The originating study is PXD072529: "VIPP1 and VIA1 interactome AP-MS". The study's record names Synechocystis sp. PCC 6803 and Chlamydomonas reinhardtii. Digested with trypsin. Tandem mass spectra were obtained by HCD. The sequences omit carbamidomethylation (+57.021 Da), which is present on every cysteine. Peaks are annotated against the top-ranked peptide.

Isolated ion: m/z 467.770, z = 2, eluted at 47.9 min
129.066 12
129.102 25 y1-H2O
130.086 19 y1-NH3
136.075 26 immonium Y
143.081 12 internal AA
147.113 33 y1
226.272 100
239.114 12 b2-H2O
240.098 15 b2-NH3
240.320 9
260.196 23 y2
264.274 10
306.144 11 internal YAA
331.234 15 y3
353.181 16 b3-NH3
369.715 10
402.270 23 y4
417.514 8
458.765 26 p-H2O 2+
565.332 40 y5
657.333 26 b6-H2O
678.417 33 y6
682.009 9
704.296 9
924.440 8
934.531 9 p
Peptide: QQLYAALK [almost certain, 99%]
Formula: C43H71N11O12
Monoisotopic mass: 933.5284 Da
Matched intensity: 68%
Bond coverage: 6 of 7
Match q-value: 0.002
From protein: SAP domain-containing protein (CHLRE_15g635650v5, A0A0M5MUP5)
Protein positions: 334-341
Precursor neutral mass: 933.525 Da